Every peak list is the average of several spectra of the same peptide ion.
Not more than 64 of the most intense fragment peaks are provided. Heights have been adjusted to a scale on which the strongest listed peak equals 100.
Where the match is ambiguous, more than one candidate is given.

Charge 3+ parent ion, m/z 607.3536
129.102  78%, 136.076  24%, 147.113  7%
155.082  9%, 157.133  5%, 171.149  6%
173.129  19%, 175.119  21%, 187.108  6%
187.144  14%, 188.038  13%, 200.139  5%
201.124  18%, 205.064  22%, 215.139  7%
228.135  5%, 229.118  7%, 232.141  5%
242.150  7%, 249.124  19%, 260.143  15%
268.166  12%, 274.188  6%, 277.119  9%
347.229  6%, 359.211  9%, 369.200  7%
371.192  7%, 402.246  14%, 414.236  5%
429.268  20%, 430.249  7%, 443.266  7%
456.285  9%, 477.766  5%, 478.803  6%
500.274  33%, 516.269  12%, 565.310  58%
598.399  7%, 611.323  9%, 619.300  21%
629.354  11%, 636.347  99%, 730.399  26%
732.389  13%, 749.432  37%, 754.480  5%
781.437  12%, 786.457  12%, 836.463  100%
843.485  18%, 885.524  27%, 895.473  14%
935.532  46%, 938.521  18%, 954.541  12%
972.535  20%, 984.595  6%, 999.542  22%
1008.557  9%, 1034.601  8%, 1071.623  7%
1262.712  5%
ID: MKVAKDLVVSLAYQVR, high, 99%
PTMs: none
Formula: C82H142N22O22S
Matched intensity: 52%
Cleavages seen: 13 of 15
Protein: FKBP-type peptidyl-prolyl cis-trans isomerase SlyD (slyD, P0A9K9)
Position in protein: 1-16
Species: Escherichia coli
Ion assignments: 136.076: imm(Y), 173.129: internal SL-CO, 175.119: y1, 187.108: internal VS, 200.139: internal AK, 201.124: internal SL, 228.135: internal QV, 229.118: internal DL, 260.143: b2, 274.188: y2, 359.211: b3, 402.246: y3, 414.236: internal VAKD, 430.249: b4, 443.266: b8++, 456.285: internal KDLV, 565.310: y4, 636.347: y5, 749.432: y6, 786.457: b7, 836.463: y7, 885.524: b8, 935.532: y8, 984.595: b9, 1034.601: y9, 1071.623: b10, 1262.712: y11

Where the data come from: This one is from Escherichia coli. Acquired with HCD fragmentation.